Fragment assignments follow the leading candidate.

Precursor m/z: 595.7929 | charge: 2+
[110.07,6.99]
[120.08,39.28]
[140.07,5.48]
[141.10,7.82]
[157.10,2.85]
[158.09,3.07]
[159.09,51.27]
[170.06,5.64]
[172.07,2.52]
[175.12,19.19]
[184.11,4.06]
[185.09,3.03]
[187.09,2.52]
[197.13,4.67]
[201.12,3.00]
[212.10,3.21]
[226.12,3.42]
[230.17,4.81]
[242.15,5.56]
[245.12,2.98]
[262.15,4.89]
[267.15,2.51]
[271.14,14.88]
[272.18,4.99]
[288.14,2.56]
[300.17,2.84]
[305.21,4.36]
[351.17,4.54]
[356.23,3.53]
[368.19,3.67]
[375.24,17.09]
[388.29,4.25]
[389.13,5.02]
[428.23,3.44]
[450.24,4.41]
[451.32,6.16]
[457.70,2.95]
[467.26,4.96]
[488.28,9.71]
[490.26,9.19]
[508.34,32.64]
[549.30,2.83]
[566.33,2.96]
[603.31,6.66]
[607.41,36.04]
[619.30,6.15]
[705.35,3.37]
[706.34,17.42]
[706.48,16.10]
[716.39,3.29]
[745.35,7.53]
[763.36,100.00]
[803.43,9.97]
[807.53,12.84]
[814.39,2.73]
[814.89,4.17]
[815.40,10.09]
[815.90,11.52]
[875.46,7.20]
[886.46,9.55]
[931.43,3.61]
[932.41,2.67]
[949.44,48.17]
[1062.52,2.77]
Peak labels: 175.12 y1; 262.15 y2; 375.24 y3; 490.26 y4; 619.30 y5; 706.34 y6; 763.36 y7; 949.44 y8; 1062.52 y9; 242.15 b3; 428.23 b4; 158.09 y1-NH3; 245.12 y2-NH3; 745.35 y7-H2O; 931.43 y8-H2O; 932.41 y8-NH3; 201.12 int(IS); 272.18 int(LW-CO); 300.17 int(LW); 389.13 int(GSED); 159.09 imm W
Match: GALWGSEDISR
Confidence: 99%
Alternative assignments: none in contention
PTMs: none; Formula: C51H79N15O18; Calculated mass: 1189.5728 Da; Precursor mass error: -1.3 ppm; Matched intensity: 49%; Backbone bonds with an ion: 9 of 10; Source protein: Aspartate dehydrogenase domain-containing protein (Aspdh, Q9DCQ2); Protein's organism: Mus musculus; Measured neutral mass: 1189.571 Da; Residues whose order the peaks leave open: G1-A2

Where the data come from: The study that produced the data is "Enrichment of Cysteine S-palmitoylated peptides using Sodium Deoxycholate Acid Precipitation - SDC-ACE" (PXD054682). Species listed for the study: Acyrthosiphon pisum and Mus musculus. Sample details: material: tissue membrane protein fraction (pooled TMT mix of six tissues); tmt channels: kidney, heart, brain, liver, brown adipose tissue, white adipose tissue (2 replicates each), tissue mixture; extract: SDC-ACE enriched de-palmitoylated peptides; method: TMTpro labelling, high pH RP fractionation, Orbitrap Exploris 480, HCD; fraction: high pH fraction 04. The protease here was trypsin. How were the ions fragmented? By HCD.